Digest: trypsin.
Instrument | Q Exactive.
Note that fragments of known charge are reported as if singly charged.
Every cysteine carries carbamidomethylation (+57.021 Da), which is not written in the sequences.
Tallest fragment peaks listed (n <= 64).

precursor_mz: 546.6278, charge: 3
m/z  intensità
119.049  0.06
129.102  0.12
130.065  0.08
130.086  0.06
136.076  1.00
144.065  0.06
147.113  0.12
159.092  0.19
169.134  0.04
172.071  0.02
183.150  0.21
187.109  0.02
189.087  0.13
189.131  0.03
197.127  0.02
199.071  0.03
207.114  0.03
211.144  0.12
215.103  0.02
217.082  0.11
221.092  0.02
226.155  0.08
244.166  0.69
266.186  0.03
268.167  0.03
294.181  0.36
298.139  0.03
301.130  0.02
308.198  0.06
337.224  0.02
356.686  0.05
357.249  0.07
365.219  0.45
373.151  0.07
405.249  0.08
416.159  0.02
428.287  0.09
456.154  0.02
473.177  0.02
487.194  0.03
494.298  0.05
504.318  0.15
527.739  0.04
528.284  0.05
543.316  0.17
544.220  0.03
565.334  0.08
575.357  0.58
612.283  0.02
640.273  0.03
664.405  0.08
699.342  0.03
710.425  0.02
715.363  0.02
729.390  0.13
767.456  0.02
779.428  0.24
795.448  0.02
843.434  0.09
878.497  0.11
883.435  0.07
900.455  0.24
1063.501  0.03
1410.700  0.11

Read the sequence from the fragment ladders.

Charge 3+ and m/z 546.6278 put the neutral mass of the precursor at 1636.862 Da.

y ladder as read from the C-terminus, with water plus a proton (19.018) as the base:
y1 147.113: +128.095 = K
y2 244.166: +97.053 = P
y3 357.249: +113.083 = L/I
y4 428.287: +71.038 = A
y5 543.316: +115.029 = D
y6 729.390: +186.074 = W
y7 843.434: +114.044 = N
y8 900.455: +57.021 = G
y9 1063.501: +163.046 = Y
The last y ion falls 574.37 short of MH+, which corresponds to residues left unassigned

Here is the b series, read from the N-terminus and starting from a proton (1.007):
b2 211.144: +210.137 = possibly L/I + P
b3 308.198: +97.054 = P
b4 405.249: +97.051 = P
b5 504.318: +99.069 = V
b6 575.357: +71.039 = A
b8 795.448: +220.091 = possibly G + Y

From these steps alone: [210.137]PPVAYGNWDALPK. L stands for leucine or isoleucine, which have the same mass.

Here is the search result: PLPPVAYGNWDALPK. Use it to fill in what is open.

- PL: calculated 210.137, observed 210.137
Peptide mass: 1636.861 Da (calculated).

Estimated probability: 0.99
Fragment annotation:
129.102 → y1-H2O
130.086 → y1-NH3
136.076 → imm Y
147.113 → y1
159.092 → imm W
169.134 → internal PV-CO
172.071 → internal GN
183.150 → a2
197.127 → internal PV
211.144 → b2
221.092 → internal YG
226.155 → y2-H2O
244.166 → y2
268.167 → internal PVA
294.181 → internal PPV
301.130 → internal NW
308.198 → b3
356.686 → y6-NH3++
357.249 → y3
365.219 → internal PPVA
373.151 → internal WDA
405.249 → b4
416.159 → internal NWD
428.287 → y4
473.177 → internal GNWD
487.194 → internal NWDA
504.318 → b5
528.284 → internal PPVAY
543.316 → y5
575.357 → b6
729.390 → y6
795.448 → b8
843.434 → y7
883.435 → y8-NH3
900.455 → y8
1063.501 → y9
1410.700 → y13-NH3